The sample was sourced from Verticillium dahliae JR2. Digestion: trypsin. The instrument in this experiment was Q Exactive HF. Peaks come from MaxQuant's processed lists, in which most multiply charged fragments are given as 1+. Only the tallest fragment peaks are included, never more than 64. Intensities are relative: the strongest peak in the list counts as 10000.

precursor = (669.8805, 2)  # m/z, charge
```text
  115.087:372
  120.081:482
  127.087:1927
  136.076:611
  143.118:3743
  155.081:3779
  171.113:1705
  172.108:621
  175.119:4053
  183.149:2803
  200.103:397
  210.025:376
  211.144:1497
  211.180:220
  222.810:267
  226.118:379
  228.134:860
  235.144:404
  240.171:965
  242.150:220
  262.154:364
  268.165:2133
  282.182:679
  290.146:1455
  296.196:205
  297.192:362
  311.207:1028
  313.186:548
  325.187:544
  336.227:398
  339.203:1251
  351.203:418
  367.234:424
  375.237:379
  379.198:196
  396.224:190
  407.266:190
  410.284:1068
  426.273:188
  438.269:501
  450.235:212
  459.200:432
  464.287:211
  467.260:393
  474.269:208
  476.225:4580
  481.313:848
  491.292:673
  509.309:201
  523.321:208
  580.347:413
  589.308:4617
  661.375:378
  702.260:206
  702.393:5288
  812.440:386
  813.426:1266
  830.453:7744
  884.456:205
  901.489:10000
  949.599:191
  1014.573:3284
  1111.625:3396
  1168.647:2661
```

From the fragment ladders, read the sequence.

Precursor record: m/z 669.8805 | charge 2+ | neutral mass 1337.746 Da.

Starting from water plus a proton (19.018), the y series reads from the C-terminus:
y1 175.119: +156.101 = R
y2 290.146: +115.027 = D
y3 476.225: +186.079 = W
y4 589.308: +113.083 = L/I
y5 702.393: +113.085 = L/I
y6 830.453: +128.060 = Q
y7 901.489: +71.036 = A
y8 1014.573: +113.084 = L/I
y9 1111.625: +97.052 = P
y10 1168.647: +57.022 = G
Remaining mass between the last y ion and MH+: 170.11 = a gap that fits A + V, or G + L/I (order open)

b series, read from the N-terminus, starting from a proton (1.007):
b2 171.113: +170.106 = a gap that fits A + V, or G + L/I (order open)
b3 228.134: +57.021 = G
b4 325.187: +97.053 = P
b5 438.269: +113.082 = L/I
b6 509.309: +71.040 = A

What the steps support is <gap 170.106>GPLAQLLWDR; they leave the rest open. Any L could be I.

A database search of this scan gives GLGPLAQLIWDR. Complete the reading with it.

Gap 170.106 -> GL (170.106)
Total: 1337.746 Da calculated, 1337.746 Da from the precursor.

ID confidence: 0.99
Fragment matches: 127.087 -> internal GP-CO; 143.118 -> a2; 155.081 -> internal GP; 171.113 -> b2; 172.108 -> internal AQ-CO; 175.119 -> y1; 183.149 -> internal PL-CO; 200.103 -> internal AQ; 211.144 -> internal PL; 228.134 -> b3; 242.150 -> internal QL; 268.165 -> internal LGP; 282.182 -> internal PLA; 290.146 -> y2; 297.192 -> a4; 313.186 -> internal LAQ; 325.187 -> b4; 339.203 -> internal GPLA; 426.273 -> internal LAQL; 438.269 -> b5; 459.200 -> y3-NH3; 476.225 -> y3; 481.313 -> a6; 491.292 -> b6-H2O; 509.309 -> b6; 523.321 -> internal PLAQL; 589.308 -> y4; 702.393 -> y5; 812.440 -> y6-H2O; 813.426 -> y6-NH3; 830.453 -> y6; 884.456 -> y7-NH3; 901.489 -> y7; 1014.573 -> y8; 1111.625 -> y9; 1168.647 -> y10